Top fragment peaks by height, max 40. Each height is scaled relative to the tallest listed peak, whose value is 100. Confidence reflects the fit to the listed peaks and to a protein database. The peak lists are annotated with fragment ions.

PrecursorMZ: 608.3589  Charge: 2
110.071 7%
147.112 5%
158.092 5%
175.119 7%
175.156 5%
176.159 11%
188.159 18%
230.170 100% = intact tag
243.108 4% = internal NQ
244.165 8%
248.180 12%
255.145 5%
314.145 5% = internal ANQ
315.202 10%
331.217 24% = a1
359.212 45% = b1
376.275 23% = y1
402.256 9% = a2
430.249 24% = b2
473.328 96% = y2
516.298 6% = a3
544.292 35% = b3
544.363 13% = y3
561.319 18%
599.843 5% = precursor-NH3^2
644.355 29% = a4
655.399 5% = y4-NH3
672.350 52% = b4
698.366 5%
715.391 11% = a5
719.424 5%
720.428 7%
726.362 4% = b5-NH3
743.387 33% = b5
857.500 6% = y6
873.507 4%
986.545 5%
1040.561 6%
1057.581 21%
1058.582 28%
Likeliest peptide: [+229.1629]-EANQAPK[+229.1629] (confidence 99%)
Elemental formula: C47[13C]8H92N12[15N]2O16
Theoretical neutral mass: 1214.7025 Da
Cleavages seen: 6 of 6
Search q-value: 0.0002
From protein: Leucine-rich repeat-containing protein 59 (LRRC59, Q96AG4)
Position in protein: 220-226
Species: Homo sapiens
Order taken from the database: none

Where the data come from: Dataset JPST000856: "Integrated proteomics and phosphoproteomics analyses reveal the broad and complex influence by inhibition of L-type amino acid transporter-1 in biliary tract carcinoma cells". In terms of species, the sample is from Homo sapiens. Cells treated with JPH203 for 1 day; proteins digested, TMT-labelled, phosphopeptides enriched by immobilized metal affinity chromatography (IMAC) or whole proteome analysed; fractionated; LC-MS/MS on Q Exactive with MS2-based TMT quantitation. The sample: strain: KKU-100; material: biliary tract cancer cells; extract: whole proteome. The enzyme used for digestion was trypsin. The instrument was Q Exactive.